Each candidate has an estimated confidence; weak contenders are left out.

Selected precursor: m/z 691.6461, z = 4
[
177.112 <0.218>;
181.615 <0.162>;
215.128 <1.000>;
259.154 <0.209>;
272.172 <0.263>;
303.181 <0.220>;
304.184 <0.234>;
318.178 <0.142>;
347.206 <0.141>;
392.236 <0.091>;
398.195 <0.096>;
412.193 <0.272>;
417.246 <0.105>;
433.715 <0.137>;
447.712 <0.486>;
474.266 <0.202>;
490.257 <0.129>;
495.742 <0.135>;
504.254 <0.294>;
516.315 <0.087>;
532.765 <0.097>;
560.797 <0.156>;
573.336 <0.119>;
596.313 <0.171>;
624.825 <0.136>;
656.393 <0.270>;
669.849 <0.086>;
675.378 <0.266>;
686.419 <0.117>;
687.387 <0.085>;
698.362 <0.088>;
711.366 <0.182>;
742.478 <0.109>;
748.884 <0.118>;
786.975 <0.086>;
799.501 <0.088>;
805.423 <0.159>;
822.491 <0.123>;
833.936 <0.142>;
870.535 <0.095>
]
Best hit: unassigned

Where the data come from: Sample organism: Drosophila melanogaster. Recorded for this sample: material: ovary; extract: streptavidin-enriched biotinylated peptides. The protease used was trypsin. Instrument: Orbitrap Eclipse; fragmentation: HCD.